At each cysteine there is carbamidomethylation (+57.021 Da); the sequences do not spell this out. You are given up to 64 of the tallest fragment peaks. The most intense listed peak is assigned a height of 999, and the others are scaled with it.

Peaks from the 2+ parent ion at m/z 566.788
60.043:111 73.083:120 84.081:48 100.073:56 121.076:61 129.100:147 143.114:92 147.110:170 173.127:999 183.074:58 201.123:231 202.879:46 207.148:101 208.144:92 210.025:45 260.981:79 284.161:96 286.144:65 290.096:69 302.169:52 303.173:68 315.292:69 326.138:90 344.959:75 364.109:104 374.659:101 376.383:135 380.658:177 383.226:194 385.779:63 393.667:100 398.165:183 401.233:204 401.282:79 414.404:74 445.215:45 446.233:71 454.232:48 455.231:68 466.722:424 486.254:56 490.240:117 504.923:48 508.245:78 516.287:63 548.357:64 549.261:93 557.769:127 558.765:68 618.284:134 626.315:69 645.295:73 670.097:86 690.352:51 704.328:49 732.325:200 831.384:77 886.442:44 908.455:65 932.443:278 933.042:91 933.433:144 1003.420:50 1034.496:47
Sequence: SITVNEAQS(+27.99)R (confidence 25%); alternatively other (confidence 75%)
Peak annotations:
60.043 111 imm(S)
73.083 120 ?
84.081 48 ?
100.073 56 ?
121.076 61 ?
129.100 147 ?
143.114 92 ?
147.110 170 ?
173.127 999 a2
183.074 58 ?
201.123 231 b2
202.879 46 ?
207.148 101 ?
208.144 92 ?
210.025 45 ?
260.981 79 ?
284.161 96 b3-H2O
286.144 65 ?
290.096 69 ?
302.169 52 b3
303.173 68 ?
315.292 69 ?
326.138 90 ?
344.959 75 ?
364.109 104 ?
374.659 101 ?
376.383 135 ?
380.658 177 ?
383.226 194 b4-H2O
385.779 63 ?
393.667 100 ?
398.165 183 ?
401.233 204 b4
401.282 79 ?
414.404 74 ?
445.215 45 ?
446.233 71 ?
454.232 48 ?
455.231 68 ?
466.722 424 y8²⁺
486.254 56 ?
490.240 117 ?
504.923 48 ?
508.245 78 ?
516.287 63 ?
548.357 64 ?
549.261 93 ?
557.769 127 prec-H2O²⁺
558.765 68 ?
618.284 134 y5
626.315 69 b6-H2O
645.295 73 ?
670.097 86 ?
690.352 51 ?
704.328 49 ?
732.325 200 y6
831.384 77 y7
886.442 44 ?
908.455 65 ?
932.443 278 y8
933.042 91 ?
933.433 144 ?
1003.420 50 ?
1034.496 47 ?

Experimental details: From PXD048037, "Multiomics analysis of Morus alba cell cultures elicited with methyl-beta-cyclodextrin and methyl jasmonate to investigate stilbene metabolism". The biological source of the sample is Morus alba. Conditions of this sample: material: suspension culture cells; extract: total protein, phenol extraction, tryptic digest. Digest: trypsin. Acquisition details: instrument 6550 iFunnel Q-TOF LC/MS, fragmentation CID.